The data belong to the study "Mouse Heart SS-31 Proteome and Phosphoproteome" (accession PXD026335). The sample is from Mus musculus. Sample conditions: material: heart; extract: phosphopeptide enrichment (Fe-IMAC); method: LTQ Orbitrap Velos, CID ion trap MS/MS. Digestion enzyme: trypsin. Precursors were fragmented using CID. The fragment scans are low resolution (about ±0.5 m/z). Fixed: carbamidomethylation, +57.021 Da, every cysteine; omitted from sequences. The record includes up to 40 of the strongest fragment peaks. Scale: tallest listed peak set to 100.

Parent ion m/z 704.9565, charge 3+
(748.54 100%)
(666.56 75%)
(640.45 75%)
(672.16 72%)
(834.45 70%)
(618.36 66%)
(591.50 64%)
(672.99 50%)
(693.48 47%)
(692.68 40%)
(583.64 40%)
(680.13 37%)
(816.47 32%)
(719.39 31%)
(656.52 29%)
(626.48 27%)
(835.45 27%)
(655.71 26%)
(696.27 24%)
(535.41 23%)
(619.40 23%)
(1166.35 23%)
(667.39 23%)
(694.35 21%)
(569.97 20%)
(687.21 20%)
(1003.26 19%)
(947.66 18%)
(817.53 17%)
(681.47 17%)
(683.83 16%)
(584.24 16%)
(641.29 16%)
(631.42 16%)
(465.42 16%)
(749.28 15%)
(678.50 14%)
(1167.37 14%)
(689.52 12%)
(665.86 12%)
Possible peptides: {"RGSGS[Phospho]SEDM[Oxidation]YLDTPTSASR": 0.30, "RGS[Phospho]GSSEDM[Oxidation]YLDTPTSASR": 0.25, "RGSGSS[Phospho]EDM[Oxidation]YLDTPTSASR": 0.25}
Protein match: Protein phosphatase 1 regulatory subunit 3A (Ppp1r3a, Q99MR9) | Residues: 46-64 | Neutral mass: 2111.848 Da
Interpreted peaks (best match): y6 618.36, y7 719.39, y8 834.45, y9 947.66, y12^2+ 687.21, b9 1003.26, b10 1166.35, b10^2+ 583.64, b11^2+ 640.45, b13^2+ 748.54, y9-H2O^2+ 465.42, b11-H3PO4^2+ 591.50, b11-H2O^2+ 631.42, p-H3PO4^3+ 672.16, y6 iso1 619.40, y8 iso1 835.45, b10 iso1 1167.37